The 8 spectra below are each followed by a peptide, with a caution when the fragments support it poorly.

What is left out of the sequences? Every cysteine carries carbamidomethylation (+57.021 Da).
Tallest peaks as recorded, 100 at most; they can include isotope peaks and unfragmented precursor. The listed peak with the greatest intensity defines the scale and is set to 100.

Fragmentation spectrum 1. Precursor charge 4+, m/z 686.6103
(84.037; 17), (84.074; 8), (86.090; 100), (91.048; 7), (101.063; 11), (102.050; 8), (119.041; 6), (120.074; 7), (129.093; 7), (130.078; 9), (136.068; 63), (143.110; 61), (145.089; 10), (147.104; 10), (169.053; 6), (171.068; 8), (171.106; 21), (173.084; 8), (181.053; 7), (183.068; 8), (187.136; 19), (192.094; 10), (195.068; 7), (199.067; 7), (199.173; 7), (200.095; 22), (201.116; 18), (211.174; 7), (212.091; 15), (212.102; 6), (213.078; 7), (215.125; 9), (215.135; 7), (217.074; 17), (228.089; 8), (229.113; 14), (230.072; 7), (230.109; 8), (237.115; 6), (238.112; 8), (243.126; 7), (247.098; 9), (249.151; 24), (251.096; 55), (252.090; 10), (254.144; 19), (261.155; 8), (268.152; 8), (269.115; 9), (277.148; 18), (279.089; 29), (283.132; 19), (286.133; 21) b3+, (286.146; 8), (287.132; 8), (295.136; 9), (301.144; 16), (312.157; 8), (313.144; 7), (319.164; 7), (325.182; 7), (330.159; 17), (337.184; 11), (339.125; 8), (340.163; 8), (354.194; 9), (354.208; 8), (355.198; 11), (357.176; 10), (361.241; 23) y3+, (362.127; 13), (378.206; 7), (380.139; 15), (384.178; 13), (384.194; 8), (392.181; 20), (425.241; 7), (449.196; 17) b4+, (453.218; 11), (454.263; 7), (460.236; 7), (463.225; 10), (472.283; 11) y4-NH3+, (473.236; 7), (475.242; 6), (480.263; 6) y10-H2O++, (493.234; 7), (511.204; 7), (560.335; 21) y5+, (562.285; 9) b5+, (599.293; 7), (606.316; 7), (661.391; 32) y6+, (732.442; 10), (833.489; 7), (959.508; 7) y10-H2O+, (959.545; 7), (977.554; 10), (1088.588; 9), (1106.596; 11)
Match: GIDYLAQGTLYTDIIESGTATAQTIK
Probability: 60%

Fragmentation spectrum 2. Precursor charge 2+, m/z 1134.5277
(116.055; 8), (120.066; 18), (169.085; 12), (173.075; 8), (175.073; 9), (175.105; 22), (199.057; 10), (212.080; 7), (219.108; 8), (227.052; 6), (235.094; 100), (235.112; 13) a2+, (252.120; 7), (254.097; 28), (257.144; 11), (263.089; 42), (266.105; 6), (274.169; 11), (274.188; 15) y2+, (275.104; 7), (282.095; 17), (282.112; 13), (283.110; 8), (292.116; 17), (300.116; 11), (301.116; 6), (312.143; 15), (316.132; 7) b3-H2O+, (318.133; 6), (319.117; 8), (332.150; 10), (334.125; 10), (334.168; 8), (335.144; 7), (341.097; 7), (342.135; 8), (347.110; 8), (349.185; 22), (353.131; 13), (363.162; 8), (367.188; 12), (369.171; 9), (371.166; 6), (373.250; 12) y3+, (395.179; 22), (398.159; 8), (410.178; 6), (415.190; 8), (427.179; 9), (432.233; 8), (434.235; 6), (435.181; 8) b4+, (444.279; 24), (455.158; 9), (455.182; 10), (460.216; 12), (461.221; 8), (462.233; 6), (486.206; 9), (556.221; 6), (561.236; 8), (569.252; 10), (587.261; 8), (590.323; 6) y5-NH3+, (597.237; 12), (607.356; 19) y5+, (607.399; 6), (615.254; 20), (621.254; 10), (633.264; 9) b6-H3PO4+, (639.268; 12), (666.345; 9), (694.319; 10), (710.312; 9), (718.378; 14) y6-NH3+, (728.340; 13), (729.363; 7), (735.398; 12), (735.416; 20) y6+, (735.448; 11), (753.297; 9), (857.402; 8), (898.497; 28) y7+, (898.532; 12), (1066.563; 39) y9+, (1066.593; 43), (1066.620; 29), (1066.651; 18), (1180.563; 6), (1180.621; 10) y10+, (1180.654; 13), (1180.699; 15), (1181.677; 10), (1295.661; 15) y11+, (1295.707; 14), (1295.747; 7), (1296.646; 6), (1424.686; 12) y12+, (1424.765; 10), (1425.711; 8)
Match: DFATS[Phospho]ELEDNPAYQYAVVR
Probability: 75%
Lower-ranked matches: DFAT[Phospho]SELEDNPAYQYAVVR (prob. 20%)
The doubt is over which residue is modified.

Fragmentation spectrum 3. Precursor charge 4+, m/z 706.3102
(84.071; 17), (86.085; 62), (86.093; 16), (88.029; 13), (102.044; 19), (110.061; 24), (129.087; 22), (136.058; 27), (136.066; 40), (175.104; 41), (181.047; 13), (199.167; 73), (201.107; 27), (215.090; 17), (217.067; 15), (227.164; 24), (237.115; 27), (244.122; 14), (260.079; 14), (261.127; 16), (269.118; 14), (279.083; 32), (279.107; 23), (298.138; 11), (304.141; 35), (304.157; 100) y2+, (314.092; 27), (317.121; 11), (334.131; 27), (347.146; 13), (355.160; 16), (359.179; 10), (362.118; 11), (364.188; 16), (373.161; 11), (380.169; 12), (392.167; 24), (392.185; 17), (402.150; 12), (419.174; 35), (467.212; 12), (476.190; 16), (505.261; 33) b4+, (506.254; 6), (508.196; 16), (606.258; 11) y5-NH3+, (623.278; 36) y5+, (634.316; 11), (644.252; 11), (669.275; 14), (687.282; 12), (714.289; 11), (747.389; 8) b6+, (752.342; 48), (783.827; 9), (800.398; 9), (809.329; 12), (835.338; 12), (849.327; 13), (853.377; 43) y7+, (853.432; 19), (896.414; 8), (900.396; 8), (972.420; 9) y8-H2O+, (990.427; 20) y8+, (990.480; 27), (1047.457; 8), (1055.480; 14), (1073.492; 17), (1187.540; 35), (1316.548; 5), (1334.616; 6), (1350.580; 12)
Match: IIYDIESDSGVDTYNM[Oxidation]HTEGFDER
Probability: 90%

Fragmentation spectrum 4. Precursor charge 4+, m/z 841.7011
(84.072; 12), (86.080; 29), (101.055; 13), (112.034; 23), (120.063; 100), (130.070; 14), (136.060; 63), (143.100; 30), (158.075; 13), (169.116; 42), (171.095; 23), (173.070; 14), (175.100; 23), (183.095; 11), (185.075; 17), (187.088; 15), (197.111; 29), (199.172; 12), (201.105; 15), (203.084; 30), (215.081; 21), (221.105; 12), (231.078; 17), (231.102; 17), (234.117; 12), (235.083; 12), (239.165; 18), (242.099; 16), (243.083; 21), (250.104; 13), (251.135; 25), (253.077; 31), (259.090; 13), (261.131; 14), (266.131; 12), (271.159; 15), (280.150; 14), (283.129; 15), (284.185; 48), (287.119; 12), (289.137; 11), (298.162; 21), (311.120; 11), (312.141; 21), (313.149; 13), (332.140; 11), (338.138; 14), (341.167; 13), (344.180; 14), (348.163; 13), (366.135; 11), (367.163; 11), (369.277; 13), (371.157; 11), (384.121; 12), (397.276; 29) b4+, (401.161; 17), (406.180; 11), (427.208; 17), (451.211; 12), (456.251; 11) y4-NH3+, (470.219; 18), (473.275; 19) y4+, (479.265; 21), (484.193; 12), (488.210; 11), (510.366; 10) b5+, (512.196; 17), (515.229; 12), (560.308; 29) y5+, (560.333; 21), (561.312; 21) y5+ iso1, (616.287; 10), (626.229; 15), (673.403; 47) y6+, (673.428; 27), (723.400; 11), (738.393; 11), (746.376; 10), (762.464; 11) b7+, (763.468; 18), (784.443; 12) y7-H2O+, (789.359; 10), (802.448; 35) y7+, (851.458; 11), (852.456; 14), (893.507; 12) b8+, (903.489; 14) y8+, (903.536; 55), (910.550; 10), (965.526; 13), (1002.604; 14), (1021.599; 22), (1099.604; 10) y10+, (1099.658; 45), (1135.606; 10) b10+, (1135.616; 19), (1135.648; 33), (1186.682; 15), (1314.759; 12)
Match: AVLLIHDMQNYFVDAFTAGASPVTELSANIR
Probability: 90%

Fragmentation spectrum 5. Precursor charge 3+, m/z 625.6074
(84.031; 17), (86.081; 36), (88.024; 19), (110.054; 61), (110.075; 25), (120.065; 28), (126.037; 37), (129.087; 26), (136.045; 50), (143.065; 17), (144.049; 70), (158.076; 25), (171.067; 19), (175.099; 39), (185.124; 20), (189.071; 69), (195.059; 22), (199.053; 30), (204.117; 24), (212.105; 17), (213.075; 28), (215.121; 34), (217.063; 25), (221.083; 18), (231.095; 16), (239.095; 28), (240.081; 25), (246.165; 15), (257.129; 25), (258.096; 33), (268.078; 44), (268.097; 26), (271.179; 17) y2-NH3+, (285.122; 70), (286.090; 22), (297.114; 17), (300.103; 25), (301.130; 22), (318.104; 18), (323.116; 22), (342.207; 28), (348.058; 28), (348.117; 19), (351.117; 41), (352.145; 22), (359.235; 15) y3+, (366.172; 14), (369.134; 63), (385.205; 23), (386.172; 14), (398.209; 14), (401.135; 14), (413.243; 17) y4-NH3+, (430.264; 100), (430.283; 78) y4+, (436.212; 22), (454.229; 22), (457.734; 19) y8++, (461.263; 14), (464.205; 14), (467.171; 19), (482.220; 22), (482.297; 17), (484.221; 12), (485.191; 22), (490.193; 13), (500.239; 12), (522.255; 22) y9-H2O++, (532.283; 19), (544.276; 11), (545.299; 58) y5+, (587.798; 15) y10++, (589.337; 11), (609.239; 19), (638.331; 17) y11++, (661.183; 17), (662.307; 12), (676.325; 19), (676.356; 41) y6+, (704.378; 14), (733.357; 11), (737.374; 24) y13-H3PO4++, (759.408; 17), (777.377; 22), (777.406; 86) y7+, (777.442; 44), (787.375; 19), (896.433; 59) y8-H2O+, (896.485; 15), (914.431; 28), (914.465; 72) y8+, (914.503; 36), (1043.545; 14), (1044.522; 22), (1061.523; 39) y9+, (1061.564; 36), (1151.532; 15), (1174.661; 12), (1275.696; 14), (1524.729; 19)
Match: DTSS[Phospho]ETLFHTMDAAIR
Probability: 55%
Lower-ranked matches: DT[Phospho]SSETLFHTMDAAIR (prob. 30%); DTS[Phospho]SETLFHTMDAAIR (prob. 15%)
The doubt is over which residue is modified.

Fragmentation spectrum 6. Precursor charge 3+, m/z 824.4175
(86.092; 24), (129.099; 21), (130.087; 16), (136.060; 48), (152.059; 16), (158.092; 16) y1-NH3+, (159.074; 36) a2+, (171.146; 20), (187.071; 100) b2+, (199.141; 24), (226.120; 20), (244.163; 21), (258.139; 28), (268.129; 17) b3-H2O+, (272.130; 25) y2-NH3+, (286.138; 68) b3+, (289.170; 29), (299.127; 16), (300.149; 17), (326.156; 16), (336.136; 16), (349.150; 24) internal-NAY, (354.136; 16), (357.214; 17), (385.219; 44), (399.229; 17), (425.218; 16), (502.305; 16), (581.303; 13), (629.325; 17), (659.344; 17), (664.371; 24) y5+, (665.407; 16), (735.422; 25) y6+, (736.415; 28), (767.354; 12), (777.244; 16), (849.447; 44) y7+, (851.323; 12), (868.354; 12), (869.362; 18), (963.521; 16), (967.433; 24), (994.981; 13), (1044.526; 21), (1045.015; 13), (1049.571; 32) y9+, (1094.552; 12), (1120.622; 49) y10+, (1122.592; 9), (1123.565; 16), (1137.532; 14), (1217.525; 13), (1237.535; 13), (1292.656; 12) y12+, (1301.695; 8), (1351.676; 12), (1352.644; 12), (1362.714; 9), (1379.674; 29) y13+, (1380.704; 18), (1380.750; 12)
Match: DAVVVADRHESGDASINAYLVNR
Probability: 90%

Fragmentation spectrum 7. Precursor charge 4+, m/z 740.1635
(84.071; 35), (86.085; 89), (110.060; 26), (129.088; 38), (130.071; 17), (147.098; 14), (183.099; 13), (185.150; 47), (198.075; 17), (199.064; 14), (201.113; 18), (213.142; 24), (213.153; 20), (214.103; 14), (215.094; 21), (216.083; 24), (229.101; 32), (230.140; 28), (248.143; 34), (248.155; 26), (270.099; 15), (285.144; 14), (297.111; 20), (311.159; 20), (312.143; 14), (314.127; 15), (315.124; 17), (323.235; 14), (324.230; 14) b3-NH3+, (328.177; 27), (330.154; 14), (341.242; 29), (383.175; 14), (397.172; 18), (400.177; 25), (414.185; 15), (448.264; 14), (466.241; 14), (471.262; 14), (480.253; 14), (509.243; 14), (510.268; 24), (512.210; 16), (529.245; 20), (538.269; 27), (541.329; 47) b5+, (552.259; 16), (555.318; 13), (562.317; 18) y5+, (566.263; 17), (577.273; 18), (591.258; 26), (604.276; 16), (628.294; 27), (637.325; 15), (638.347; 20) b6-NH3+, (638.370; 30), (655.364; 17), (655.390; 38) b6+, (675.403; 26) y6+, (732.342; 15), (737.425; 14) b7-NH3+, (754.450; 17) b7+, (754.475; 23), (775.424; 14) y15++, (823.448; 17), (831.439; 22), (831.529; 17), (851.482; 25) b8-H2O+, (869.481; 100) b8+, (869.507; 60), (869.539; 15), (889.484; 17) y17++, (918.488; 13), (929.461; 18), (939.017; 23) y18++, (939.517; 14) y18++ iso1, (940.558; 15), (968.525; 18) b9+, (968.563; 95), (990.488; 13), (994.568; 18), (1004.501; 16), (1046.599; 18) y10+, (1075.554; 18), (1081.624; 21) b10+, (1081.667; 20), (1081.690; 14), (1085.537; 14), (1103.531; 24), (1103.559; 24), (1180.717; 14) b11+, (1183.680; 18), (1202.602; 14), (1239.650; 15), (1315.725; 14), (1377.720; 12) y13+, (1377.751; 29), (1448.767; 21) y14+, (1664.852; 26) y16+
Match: KLVEANVDVIVIDTAHGHSQGVLNTVTK
Probability: 90%

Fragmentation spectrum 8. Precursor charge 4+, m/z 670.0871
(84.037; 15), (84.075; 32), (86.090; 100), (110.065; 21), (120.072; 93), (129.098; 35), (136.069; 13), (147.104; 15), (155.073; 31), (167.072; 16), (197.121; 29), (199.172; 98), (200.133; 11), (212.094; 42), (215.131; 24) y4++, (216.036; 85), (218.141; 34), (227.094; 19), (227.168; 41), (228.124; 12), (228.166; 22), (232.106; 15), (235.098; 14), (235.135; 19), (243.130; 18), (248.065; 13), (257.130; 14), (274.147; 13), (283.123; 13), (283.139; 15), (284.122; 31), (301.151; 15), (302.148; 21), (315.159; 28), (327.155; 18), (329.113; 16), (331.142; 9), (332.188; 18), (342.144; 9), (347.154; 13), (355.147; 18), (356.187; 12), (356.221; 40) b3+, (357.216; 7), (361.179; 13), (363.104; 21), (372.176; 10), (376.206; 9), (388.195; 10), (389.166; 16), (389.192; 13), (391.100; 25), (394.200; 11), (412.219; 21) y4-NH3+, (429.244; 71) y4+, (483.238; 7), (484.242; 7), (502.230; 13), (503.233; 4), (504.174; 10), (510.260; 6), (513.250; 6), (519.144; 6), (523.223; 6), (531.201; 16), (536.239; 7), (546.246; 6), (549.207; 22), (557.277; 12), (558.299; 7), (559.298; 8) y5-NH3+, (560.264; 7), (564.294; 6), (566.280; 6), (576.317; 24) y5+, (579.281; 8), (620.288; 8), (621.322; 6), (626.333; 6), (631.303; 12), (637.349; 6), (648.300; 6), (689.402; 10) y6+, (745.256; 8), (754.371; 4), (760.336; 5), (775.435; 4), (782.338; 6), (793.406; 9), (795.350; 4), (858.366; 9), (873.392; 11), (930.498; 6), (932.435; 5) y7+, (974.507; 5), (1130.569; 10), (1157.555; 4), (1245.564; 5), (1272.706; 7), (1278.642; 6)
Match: LIEIPGFSCVKPEGAFY[Phospho]LFPNAK
Probability: 90%

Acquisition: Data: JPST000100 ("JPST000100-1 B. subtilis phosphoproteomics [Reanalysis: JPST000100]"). Material from Bacillus subtilis was analysed. Protein cleavage by trypsin. Run on TripleTOF 5600.